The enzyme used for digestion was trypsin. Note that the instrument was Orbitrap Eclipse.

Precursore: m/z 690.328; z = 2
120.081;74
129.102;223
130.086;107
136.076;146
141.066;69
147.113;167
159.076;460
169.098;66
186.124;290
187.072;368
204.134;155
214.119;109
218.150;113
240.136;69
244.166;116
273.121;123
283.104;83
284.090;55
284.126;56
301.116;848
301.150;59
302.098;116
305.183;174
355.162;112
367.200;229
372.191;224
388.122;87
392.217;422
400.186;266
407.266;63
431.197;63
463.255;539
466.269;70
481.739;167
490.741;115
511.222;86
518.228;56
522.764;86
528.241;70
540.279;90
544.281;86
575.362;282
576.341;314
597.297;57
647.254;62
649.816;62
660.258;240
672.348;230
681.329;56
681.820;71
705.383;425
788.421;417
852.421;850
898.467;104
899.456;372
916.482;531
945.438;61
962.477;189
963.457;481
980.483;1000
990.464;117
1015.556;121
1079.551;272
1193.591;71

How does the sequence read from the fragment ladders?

The 2+ precursor at m/z 690.328 corresponds to a neutral mass of 1378.641 Da.

The y series goes from the C-terminus, and its starting value is water plus a proton (19.018):
y1 147.113: +128.095 = K
y2 218.150: +71.037 = A
y3 305.183: +87.033 = S
y4 392.217: +87.034 = S
y5 463.255: +71.038 = A
y6 576.341: +113.086 = L/I
y7 705.383: +129.042 = E
y8 852.421: +147.038 = M(+15.99)
y9 980.483: +128.062 = Q
y10 1079.551: +99.068 = V
y11 1193.591: +114.040 = N
How far from the last y ion to MH+? 186.06 = perhaps A + D, or E + G (order unknown)

b-ion series, N-terminus onward, starting at 1.007 (a proton):
b? 187.072: +186.065 = perhaps W, or A + D, or E + G (order unknown)
b? 301.116: +114.044 = N
b? 400.186: +99.070 = V
b? 528.241: +128.055 = Q

The steps fix {186.065}NVQM[Oxidation]ELASSAK, where a mass stands for residues that they leave open. Leu and Ile weigh the same, so both are written L.

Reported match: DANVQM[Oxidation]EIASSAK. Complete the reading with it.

186.065 Da is DA, whose residues add up to 186.064.
The whole peptide comes to 1378.640 Da, against 1378.641 measured.

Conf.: 99%
Labelled peaks: 129.102 is y1-H2O | 130.086 is y1-NH3 | 147.113 is y1 | 159.076 is a2 | 186.124 is int. NV-CO | 187.072 is b2 | 214.119 is int. NV | 218.150 is y2 | 273.121 is a3 | 283.104 is b3-H2O | 284.090 is b3-NH3 | 301.116 is b3 | 305.183 is y3 | 372.191 is a4 | 392.217 is y4 | 400.186 is b4 | 463.255 is y5 | 481.739 is y9-H2O++ | 490.741 is y9++ | 511.222 is b5-NH3 | 518.228 is int. QM[Oxidation]EI | 528.241 is b5 | 540.279 is y10++ | 576.341 is y6 | 597.297 is y11++ | 681.329 is precursor-H2O++ | 681.820 is precursor-NH3++ | 705.383 is y7 | 788.421 is y8-CH4SO | 852.421 is y8 | 916.482 is y9-CH4SO | 962.477 is y9-H2O | 963.457 is y9-NH3 | 980.483 is y9 | 1079.551 is y10 | 1193.591 is y11